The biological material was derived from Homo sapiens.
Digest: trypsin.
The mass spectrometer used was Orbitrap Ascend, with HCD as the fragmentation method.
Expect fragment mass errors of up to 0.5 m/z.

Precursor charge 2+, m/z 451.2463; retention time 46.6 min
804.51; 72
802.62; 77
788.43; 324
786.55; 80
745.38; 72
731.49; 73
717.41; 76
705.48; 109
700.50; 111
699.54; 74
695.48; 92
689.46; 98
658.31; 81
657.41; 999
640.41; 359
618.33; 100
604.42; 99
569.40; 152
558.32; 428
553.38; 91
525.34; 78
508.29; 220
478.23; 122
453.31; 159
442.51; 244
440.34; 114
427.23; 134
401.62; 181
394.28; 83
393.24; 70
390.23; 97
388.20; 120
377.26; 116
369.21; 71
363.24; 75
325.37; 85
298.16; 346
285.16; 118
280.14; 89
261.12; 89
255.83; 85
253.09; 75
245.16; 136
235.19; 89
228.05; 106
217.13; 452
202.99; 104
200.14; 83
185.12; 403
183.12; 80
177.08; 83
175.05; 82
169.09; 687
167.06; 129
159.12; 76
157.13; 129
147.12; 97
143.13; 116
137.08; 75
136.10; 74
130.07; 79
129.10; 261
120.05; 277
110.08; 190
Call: LMVMEIR(+10) 0.99
Chemical formula: C32[13C]6H70N6[15N]4O10S2 | Mass error: -2.2 ppm | Share of listed intensity explained: 38% | Backbone bonds with an ion: 6 of 6 | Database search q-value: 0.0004 | Protein match: Proteasome activator complex subunit 1 (PSME1, Q06323) | Location: 214-220 | Taxon: Homo sapiens
Assignments: {"y(5)": 657.41, "a(2)": 217.13, "y(4)": 558.32, "y(1)": 185.12, "y(2)": 298.16, "y(6)": 788.43, "prec-18(2+)": 442.51, "b(2)": 245.16, "y(3)": 427.23, "b(5)": 604.42, "y(2)-18 or y(4)(2+)": 280.14, "y(5) M+1": 658.31, "b(6)": 717.41}